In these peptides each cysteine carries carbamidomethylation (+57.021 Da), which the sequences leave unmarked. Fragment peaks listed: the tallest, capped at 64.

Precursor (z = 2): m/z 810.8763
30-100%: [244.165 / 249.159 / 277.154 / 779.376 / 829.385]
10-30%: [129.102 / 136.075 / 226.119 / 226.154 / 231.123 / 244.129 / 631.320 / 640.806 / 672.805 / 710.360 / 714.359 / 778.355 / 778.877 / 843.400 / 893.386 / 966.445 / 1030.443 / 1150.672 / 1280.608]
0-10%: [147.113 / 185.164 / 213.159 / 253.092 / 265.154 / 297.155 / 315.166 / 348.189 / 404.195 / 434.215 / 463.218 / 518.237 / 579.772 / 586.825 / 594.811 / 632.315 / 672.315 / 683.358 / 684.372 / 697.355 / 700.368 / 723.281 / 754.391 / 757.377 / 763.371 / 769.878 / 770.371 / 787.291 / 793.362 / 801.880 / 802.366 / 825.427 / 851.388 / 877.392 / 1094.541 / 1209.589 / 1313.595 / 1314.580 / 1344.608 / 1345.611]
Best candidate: YIADKHN(deam)M(ox)LGGCPK (confidence 99%)
Modifications: deamidation on N7 and oxidation on M8 | Molecular formula: C69H109N19O22S2 | Bond coverage: 11 of 13 | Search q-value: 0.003 | Observed mass: 1619.738 Da
Ions assigned: y1-H2O (129.102), immonium Y (136.075), y1 (147.113), y2-H2O (226.154), internal-DK (244.129), y2 (244.165), a2 (249.159), internal-HN(deam) (253.092), b2 (277.154), internal-ADK (315.166), b3 (348.189), y3 (404.195), b4 (463.218), y5 (518.237), y10^2+ (579.772), y6 (631.320), y12-CH4SO^2+ (640.806), y12^2+ (672.805), b6-H2O (710.360), y7-CH4SO (714.359), y7 (778.355), precursor-CH4SO^2+ (778.877), precursor-CH4SO^2+ iso1 (779.376), precursor-H2O^2+ (801.880), precursor-NH3^2+ (802.366), y8-CH4SO (829.385), b7 (843.400), y8 (893.386), y9-CH4SO (966.445), y9 (1030.443), y10-CH4SO (1094.541), y12-CH4SO (1280.608), b12-CH4SO (1313.595), y12 (1344.608), y12 iso1 (1345.611)

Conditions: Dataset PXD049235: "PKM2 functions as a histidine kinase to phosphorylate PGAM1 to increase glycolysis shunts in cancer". In terms of species, the sample is from Homo sapiens. The protease here was trypsin. Fragmentation: HCD; instrument: Q Exactive HF.